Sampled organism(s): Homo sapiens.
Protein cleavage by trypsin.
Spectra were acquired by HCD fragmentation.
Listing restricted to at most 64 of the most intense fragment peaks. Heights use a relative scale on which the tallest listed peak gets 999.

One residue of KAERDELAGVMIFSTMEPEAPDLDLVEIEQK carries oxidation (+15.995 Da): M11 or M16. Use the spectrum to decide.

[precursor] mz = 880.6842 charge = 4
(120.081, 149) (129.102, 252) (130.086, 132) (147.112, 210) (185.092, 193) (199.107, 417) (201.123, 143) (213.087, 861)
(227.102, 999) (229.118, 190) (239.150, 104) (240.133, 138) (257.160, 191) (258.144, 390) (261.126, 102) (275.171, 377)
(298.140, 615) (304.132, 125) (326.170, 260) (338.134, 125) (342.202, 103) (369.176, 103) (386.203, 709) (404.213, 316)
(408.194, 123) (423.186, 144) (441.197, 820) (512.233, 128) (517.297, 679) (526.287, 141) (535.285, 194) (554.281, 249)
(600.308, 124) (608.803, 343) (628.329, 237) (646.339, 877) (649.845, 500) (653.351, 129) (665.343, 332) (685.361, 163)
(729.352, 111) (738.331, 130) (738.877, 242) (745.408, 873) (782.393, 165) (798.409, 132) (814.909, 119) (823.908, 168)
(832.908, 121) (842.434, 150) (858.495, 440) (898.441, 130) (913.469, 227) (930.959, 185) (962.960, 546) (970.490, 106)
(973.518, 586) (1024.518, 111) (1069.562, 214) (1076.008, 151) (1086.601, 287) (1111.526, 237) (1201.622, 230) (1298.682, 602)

The modification is on M11: KAERDELAGVM(ox)IFSTMEPEAPDLDLVEIEQK. A fit to b(11)²⁺ at 608.803, b(12)²⁺ at 665.343 and b(13)²⁺ at 738.877 is obtained with M11 and not with M16.

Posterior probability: 99%
Peak labels: y(1) (147.112), y(2) (275.171), y(3) (404.213), y(4) (517.297), y(5) (646.339), y(6) (745.408), y(7) (858.495), y(8) (973.518), y(9) (1086.601), y(10) (1201.622), y(11) (1298.682), y(11)²⁺ (649.845), y(12)²⁺ (685.361), y(14)²⁺ (798.409), b(5) (600.308), b(6) (729.352), b(7) (842.434), b(8) (913.469), b(9) (970.490), b(10) (1069.562), b(10)²⁺ (535.285), b(11)²⁺ (608.803), b(12)²⁺ (665.343), b(13)²⁺ (738.877), b(14)²⁺ (782.393), b(16)²⁺ (898.441), b(17)²⁺ (962.960), b(19)²⁺ (1076.008), b(20)²⁺ (1111.526), y(1)-H2O (129.102), y(1)-NH3 (130.086), y(2)-H2O (257.160), y(2)-NH3 (258.144), y(3)-H2O (386.203), y(5)-H2O (628.329), b(15)-H2O²⁺ (823.908), internal PD-CO (185.092), internal EP-CO (199.107), internal DL-CO (201.123), internal PD (213.087), internal EP (227.102), internal DL (229.118), internal M(ox)I (261.126), internal PEA (298.140), internal GVM(ox) (304.132), internal PDL (326.170), internal LDL (342.202), internal M(ox)IF (408.194), internal PDLD (441.197), internal PDLDL (554.281), internal PDLDLV (653.351), immonium F (120.081)